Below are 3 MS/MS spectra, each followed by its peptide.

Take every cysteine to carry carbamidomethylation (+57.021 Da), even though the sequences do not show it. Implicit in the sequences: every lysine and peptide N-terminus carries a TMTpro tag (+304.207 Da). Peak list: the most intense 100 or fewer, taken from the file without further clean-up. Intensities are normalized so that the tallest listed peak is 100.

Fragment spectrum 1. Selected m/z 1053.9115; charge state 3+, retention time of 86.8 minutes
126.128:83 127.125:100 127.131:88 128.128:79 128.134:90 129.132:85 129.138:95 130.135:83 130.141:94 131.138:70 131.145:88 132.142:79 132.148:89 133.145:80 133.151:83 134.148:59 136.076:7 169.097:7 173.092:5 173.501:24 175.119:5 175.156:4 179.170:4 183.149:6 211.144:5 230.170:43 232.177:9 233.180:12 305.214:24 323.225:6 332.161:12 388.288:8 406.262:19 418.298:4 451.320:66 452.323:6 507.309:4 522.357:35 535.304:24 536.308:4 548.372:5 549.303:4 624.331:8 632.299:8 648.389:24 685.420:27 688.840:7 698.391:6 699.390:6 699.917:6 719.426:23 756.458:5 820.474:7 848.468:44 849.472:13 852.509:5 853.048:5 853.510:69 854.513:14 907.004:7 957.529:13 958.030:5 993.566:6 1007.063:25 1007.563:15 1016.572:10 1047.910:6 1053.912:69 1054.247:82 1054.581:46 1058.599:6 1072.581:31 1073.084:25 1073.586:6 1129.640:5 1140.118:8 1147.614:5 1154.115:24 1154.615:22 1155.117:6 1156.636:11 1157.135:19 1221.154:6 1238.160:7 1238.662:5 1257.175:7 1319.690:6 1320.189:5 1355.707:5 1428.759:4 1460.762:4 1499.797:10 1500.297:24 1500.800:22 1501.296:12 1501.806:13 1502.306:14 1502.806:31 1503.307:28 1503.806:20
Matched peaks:
| m/z | ion |
|---|---|
| 451.320 | y1 +K |
| 522.357 | y2 +A |
| 685.420 | y3 +Y |
| 756.458 | y4 +A |
| 853.510 | y5 +P |
| 1016.572 | y6 +Y |
| 1147.614 | y7 +M |
| 1156.636 | y18(2+) |
| 1221.154 | y19(2+) +E |
| 406.262 | b1 +T |
| 535.304 | b2 +E |
| 648.389 | b3 +L |
| 719.426 | b4 +A |
| 848.468 | b5 +E |
| 1058.599 | b7 +PI |
| 1129.640 | b8 +A |
| 699.917 | b10(2+) +IR |
| 907.004 | b14(2+) |
| 957.529 | b15(2+) +T |
| 1007.063 | b16(2+) +V |
| 1072.581 | b17(2+) +M |
| 1154.115 | b18(2+) +Y |
| 1238.160 | b20(2+) +PA |
| 1319.690 | b21(2+) +Y |
| 507.309 | a2 |
| 820.474 | a5 |
| 1047.910 | precursor-H2O(3+) |
| 1053.912 | precursor(3+) |
| 169.097 | int(PA) |
| 183.149 | int(PI-CO) |
| 211.144 | int(PI) |
| 332.161 | int(YPA) |
| 136.076 | immonium Y |
| 305.214 | tag ion |
| 126.128 | reporter ion |
| 127.125 | reporter ion |
| 127.131 | reporter ion |
| 128.128 | reporter ion |
| 128.134 | reporter ion |
| 129.132 | reporter ion |
| 129.138 | reporter ion |
| 130.135 | reporter ion |
| 130.141 | reporter ion |
| 131.138 | reporter ion |
| 131.145 | reporter ion |
| 132.142 | reporter ion |
| 132.148 | reporter ion |
| 133.145 | reporter ion |
| 133.151 | reporter ion |
| 134.148 | reporter ion |
| 452.323 | y1+i |
| 536.308 | b2+i |
| 849.472 | b5+i |
| 854.513 | y5+i |
| 958.030 | b15(2+)+i |
| 1007.563 | b16(2+)+i |
| 1054.247 | precursor(3+)+i |
| 1054.581 | precursor(3+)+2i |
| 1073.084 | b17(2+)+i |
| 1073.586 | b17(2+)+2i |
| 1154.615 | b18(2+)+i |
| 1155.117 | b18(2+)+2i |
| 1157.135 | y18(2+)+i |
| 1238.662 | b20(2+)+i |
| 1320.189 | b21(2+)+i |
Rank 1: TELAEPIAIRPTSETVMYPAYAK 0.99

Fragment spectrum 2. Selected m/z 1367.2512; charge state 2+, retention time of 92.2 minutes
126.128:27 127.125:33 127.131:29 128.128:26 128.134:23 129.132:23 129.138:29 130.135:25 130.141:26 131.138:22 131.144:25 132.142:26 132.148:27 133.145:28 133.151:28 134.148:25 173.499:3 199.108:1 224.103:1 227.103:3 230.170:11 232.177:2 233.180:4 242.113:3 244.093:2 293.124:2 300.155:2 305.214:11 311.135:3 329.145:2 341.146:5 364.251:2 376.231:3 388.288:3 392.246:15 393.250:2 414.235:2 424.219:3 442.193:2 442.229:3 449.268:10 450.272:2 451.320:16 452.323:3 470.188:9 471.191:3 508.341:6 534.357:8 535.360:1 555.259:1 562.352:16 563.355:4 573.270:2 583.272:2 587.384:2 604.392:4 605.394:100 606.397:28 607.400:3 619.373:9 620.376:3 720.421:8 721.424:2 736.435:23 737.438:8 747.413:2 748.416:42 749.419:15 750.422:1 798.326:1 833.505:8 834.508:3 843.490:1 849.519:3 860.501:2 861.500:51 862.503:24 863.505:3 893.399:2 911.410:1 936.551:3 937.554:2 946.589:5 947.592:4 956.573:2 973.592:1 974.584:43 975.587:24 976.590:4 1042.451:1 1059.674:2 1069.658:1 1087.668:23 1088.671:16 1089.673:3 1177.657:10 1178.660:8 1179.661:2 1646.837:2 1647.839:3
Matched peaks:
| m/z | ion |
|---|---|
| 451.320 | y1 +K |
| 508.341 | y2 +G |
| 605.394 | y3 +P |
| 736.435 | y4 +M |
| 849.519 | y5 +I |
| 936.551 | y6 +S |
| 1177.657 | y9 +PGS |
| 1646.837 | y13 |
| 392.246 | b1 +S |
| 449.268 | b2 +G |
| 562.352 | b3 +L |
| 619.373 | b4 +G |
| 748.416 | b5 +E |
| 861.500 | b6 +L |
| 974.584 | b7 +I |
| 1087.668 | b8 +L |
| 587.384 | y3-H2O |
| 843.490 | b6-H2O |
| 956.573 | b7-H2O |
| 1069.658 | b8-H2O |
| 364.251 | a1 |
| 534.357 | a3 |
| 720.421 | a5 |
| 833.505 | a6 |
| 946.589 | a7 |
| 1059.674 | a8 |
| 199.108 | int(PE-CO) |
| 224.103 | int(PGS-H2O) |
| 227.103 | int(PE) |
| 242.113 | int(PGS) |
| 244.093 | int(EN) |
| 300.155 | int(LGE) |
| 329.145 | int(PGSS) |
| 341.146 | int(PEN) |
| 442.229 | int(PGSSI) |
| 470.188 | int(PENE) |
| 573.270 | int(PGSSIM) |
| 305.214 | tag ion |
| 126.128 | reporter ion |
| 127.125 | reporter ion |
| 127.131 | reporter ion |
| 128.128 | reporter ion |
| 128.134 | reporter ion |
| 129.132 | reporter ion |
| 129.138 | reporter ion |
| 130.135 | reporter ion |
| 130.141 | reporter ion |
| 131.138 | reporter ion |
| 131.144 | reporter ion |
| 132.142 | reporter ion |
| 132.148 | reporter ion |
| 133.145 | reporter ion |
| 133.151 | reporter ion |
| 134.148 | reporter ion |
| 393.250 | b1+i |
| 450.272 | b2+i |
| 452.323 | y1+i |
| 471.191 | int(PENE)+i |
| 535.360 | a3+i |
| 563.355 | b3+i |
| 606.397 | y3+i |
| 607.400 | y3+2i |
| 620.376 | b4+i |
| 721.424 | a5+i |
| 737.438 | y4+i |
| 749.419 | b5+i |
| 750.422 | b5+2i |
| 834.508 | a6+i |
| 862.503 | b6+i |
| 863.505 | b6+2i |
| 937.554 | y6+i |
| 947.592 | a7+i |
| 975.587 | b7+i |
| 976.590 | b7+2i |
| 1088.671 | b8+i |
| 1089.673 | b8+2i |
| 1178.660 | y9+i |
| 1179.661 | y9+2i |
| 1647.839 | y13+i |
Rank 1: SGLGELILPENEPGSSIMPGK 0.99

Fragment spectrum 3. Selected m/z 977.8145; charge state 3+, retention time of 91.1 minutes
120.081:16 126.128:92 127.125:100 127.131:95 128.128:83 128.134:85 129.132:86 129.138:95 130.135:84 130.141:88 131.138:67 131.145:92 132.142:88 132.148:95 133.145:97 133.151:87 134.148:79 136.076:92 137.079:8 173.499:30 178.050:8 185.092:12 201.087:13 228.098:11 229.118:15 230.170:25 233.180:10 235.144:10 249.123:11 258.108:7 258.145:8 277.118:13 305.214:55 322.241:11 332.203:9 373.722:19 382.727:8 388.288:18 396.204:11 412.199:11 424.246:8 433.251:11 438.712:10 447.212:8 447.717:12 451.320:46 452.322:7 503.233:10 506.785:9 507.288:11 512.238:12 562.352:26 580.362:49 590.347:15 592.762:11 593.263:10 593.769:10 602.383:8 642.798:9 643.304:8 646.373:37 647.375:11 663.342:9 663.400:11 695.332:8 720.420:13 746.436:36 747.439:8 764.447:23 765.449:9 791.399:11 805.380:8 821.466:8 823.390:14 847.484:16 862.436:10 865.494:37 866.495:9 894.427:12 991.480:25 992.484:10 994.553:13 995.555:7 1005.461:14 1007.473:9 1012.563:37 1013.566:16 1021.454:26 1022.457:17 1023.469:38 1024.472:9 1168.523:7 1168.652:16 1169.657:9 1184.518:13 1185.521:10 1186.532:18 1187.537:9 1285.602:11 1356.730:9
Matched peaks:
| m/z | ion |
|---|---|
| 451.320 | y1 +K |
| 580.362 | y2 +E |
| 663.342 | b3 +WGD |
| 791.399 | b5 +AG |
| 862.436 | b6 +A |
| 991.480 | b7 +E |
| 562.352 | y2-H2O |
| 258.108 | int(GAE) |
| 120.081 | immonium F |
| 136.076 | immonium Y |
| 305.214 | tag ion |
| 126.128 | reporter ion |
| 127.125 | reporter ion |
| 127.131 | reporter ion |
| 128.128 | reporter ion |
| 128.134 | reporter ion |
| 129.132 | reporter ion |
| 129.138 | reporter ion |
| 130.135 | reporter ion |
| 130.141 | reporter ion |
| 131.138 | reporter ion |
| 131.145 | reporter ion |
| 132.142 | reporter ion |
| 132.148 | reporter ion |
| 133.145 | reporter ion |
| 133.151 | reporter ion |
| 134.148 | reporter ion |
| 137.079 | immonium Y+i |
| 452.322 | y1+i |
| 992.484 | b7+i |
Rank 1: WGDAGAEYVMESTGIFTTMEK 0.99

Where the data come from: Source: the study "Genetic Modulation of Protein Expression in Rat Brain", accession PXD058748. Sampled organism(s): Rattus norvegicus. Whole brain lysed in urea, Lys-C and trypsin digestion, 11-plex or 16-plex TMT labelling, offline basic reversed-phase fractionation, acidic LC-MS/MS on Orbitrap Fusion. The sample: material: whole brain. The digestion used trypsin. Note that the data were acquired on Orbitrap Fusion with HCD fragmentation.